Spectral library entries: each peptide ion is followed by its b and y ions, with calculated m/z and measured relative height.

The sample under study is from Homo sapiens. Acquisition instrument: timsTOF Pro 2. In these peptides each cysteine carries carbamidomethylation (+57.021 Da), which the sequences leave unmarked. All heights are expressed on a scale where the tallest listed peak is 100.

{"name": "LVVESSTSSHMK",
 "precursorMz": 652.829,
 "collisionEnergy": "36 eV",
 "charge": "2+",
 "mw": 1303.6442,
 "peak_mz": [312.228, 415.212, 441.271, 502.244, 528.303, 589.276, 777.356, 864.388, 993.431, 1092.499, 1191.567],
 "y": [87, 17, 100, 59, 36, 76, 63, 93, 66, 79, 42],
 "assignment": ["b3", "y3", "b4", "y4", "b5", "y5", "y7", "y8", "y9", "y10", "y11"]}

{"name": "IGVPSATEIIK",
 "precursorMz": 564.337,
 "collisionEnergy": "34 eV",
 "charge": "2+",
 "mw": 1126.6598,
 "peak_mz": [373.281, 502.324, 603.371, 674.408, 755.393, 761.440, 858.493, 1014.583],
 "y": [47, 46, 79, 69, 54, 85, 100, 21],
 "assignment": ["y3", "y4", "y5", "y6", "b8", "y7", "y8", "y10"]}

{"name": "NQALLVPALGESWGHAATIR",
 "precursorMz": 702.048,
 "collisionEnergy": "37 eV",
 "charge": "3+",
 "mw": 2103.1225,
 "peak_mz": [314.146, 427.230, 460.288, 531.325, 564.283, 592.794, 649.336, 668.384, 684.855, 725.405, 733.381, 782.915, 839.457, 911.485, 998.517, 1127.559, 1184.581, 1297.665, 1465.755],
 "y": [5, 43, 27, 36, 49, 17, 49, 35, 57, 65, 100, 30, 42, 22, 19, 32, 29, 30, 30],
 "assignment": ["b3", "b4", "y4", "y5", "y10 2+", "y11 2+", "y12 2+", "y6", "y13 2+", "y7", "y14 2+", "y15 2+", "y16 2+", "y8", "y9", "y10", "y11", "y12", "y14"]}

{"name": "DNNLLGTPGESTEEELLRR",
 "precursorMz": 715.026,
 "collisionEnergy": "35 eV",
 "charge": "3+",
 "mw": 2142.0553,
 "peak_mz": [230.077, 344.120, 457.204, 708.360, 758.884, 787.394, 843.936, 957.500],
 "y": [43, 42, 100, 25, 51, 63, 98, 35],
 "assignment": ["b2", "b3", "b4", "y12 2+", "y13 2+", "y14 2+", "y15 2+", "y17 2+"]}

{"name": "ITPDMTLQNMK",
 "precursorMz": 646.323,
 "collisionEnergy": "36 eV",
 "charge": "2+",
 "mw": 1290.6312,
 "peak_mz": [215.139, 278.153, 392.196, 520.255, 558.259, 633.339, 659.307, 734.387, 865.427, 900.450, 980.454, 1077.507, 1178.554],
 "y": [61, 60, 53, 42, 30, 93, 26, 100, 50, 5, 65, 84, 31],
 "assignment": ["b2", "y2", "y3", "y4", "b5", "y5", "b6", "y6", "y7", "b8", "y8", "y9", "y10"]}

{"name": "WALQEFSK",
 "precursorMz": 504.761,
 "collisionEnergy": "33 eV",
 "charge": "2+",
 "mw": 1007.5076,
 "peak_mz": [234.145, 258.124, 381.213, 510.256, 628.309, 638.314, 751.398, 822.436],
 "y": [100, 66, 8, 40, 36, 71, 40, 100],
 "assignment": ["y2", "b2", "y3", "y4", "b5", "y5", "y6", "y7"]}